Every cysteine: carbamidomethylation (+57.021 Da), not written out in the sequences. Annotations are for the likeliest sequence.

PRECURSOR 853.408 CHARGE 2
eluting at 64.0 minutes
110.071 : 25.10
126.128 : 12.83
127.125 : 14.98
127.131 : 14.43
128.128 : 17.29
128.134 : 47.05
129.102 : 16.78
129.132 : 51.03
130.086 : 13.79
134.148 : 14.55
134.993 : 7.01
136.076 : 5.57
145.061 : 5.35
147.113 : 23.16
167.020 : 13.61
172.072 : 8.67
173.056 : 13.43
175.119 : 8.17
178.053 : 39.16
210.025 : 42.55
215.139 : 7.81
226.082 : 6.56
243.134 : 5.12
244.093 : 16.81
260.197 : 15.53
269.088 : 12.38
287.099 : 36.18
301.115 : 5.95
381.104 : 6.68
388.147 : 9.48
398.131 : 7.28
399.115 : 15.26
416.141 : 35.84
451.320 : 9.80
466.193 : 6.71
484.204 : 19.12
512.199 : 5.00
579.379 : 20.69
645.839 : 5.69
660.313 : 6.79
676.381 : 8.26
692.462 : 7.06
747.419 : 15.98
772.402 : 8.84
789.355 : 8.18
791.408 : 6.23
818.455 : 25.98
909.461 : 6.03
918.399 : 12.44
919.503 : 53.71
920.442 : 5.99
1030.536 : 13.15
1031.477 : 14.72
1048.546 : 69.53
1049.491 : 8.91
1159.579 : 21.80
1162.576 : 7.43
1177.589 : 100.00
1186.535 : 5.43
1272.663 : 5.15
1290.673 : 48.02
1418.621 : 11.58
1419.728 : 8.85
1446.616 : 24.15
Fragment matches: 147.113 y1, 260.197 y2, 676.381 y5, 747.419 y6, 818.455 y7, 919.503 y8, 1048.546 y9, 1177.589 y10, 1290.673 y11, 645.839 y11^2, 1419.728 y12, 173.056 b2, 287.099 b3, 416.141 b4, 1186.535 b11, 1446.616 b13, 129.102 y1-18, 130.086 y1-17, 1030.536 y9-18, 1159.579 y10-18, 1272.663 y11-18, 269.088 b3-18, 398.131 b4-18, 399.115 b4-17, 512.199 b5-17, 145.061 a2, 388.147 a4, 1418.621 a13, 172.072 internal-GN, 215.139 internal-EL-28, 226.082 internal-NE-18, 243.134 internal-EL, 244.093 internal-NE, 301.115 internal-GNE
Peptide: DGNELEETAARMEIK (very high)
Calculated monoisotopic mass: 1704.7989 Da
Explained intensity: 59%
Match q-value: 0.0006
From protein: Titin (Ttn, A2ASS6)
Residues: 26533-26547
Organism: Mus musculus
Order not fixed by the main ion series: D1-G2, M12-E13

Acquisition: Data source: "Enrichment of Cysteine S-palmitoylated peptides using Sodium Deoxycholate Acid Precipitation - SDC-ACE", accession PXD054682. Species in the dataset: Acyrthosiphon pisum and Mus musculus. Conditions of this sample: material: tissue membrane protein fraction (pooled TMT mix of six tissues); tmt channels: kidney, heart, brain, liver, brown adipose tissue, white adipose tissue (2 replicates each), tissue mixture; extract: SDC-ACE enriched de-palmitoylated peptides; method: TMTpro labelling, high pH RP fractionation, Orbitrap Exploris 480, HCD; fraction: high pH fraction 01. enzyme=trypsin. Fragmentation = HCD.